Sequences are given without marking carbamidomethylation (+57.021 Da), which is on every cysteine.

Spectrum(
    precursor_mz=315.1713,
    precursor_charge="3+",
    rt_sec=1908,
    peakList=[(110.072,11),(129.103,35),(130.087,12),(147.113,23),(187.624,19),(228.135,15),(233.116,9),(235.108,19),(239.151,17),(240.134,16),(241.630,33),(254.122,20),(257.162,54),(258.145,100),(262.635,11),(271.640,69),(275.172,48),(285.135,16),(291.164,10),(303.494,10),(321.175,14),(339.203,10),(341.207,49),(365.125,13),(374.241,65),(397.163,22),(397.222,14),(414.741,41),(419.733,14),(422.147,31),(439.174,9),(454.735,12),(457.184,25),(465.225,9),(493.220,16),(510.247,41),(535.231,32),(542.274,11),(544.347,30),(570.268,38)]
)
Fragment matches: 110.072: H immonium | 129.103: y1-H2O | 130.087: y1-NH3 | 147.113: y1 | 187.624: y3(2+) | 228.135: internal VQ | 235.108: a2 | 257.162: y2-H2O | 258.145: y2-NH3 | 275.172: y2 | 285.135: internal FH | 341.207: y6(2+) | 374.241: y3 | 414.741: y7(2+) | 439.174: b4-H2O | 457.184: b4 | 542.274: a5 | 544.347: y5 | 570.268: b5
Likeliest peptide: DFHGLVQK, probability 0.99
Chemical formula: C43H66N12O12
Error: -0.3 ppm
Share of listed intensity explained: 59%
Protein match: Protein kinase C-binding protein NELL2 (NELL2, Q99435)
Location: 233-240
Neutral mass: 942.492 Da
Order not fixed by the main ion series: none

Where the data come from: Taxon: Homo sapiens. Fragmentation technique: HCD.